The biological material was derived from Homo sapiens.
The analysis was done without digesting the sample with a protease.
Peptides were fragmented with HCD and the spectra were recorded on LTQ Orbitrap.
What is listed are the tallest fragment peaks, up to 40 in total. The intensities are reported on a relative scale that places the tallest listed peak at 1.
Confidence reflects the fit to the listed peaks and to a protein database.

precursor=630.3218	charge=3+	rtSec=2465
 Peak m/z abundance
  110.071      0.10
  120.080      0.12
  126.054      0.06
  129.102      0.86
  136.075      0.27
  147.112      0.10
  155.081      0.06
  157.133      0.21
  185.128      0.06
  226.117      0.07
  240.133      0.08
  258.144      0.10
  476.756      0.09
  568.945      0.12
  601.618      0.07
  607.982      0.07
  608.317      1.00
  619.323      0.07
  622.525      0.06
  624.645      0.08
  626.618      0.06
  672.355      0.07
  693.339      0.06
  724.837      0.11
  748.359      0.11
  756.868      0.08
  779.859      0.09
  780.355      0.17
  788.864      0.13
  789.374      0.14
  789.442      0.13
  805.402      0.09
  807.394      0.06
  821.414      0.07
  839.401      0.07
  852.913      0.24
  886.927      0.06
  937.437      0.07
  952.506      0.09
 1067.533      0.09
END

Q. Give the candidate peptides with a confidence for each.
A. {"ALKQYAM(ox)DYSNKALEK": "very strong"}

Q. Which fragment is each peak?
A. 147.112 y1, 789.442 y7, 952.506 y8, 476.756 y8^2+, 1067.533 y9, 724.837 y12^2+, 788.864 y13^2+, 852.913 y14^2+, 568.945 y14^3+, 185.128 b2, 937.437 b8, 807.394 b14^2+, 129.102 y1-18, 258.144 y2-18, 756.868 y13-64^2+, 779.859 y13-18^2+, 780.355 y13-17^2+, 157.133 a2, 624.645 p-17^3+, 136.075 Y immonium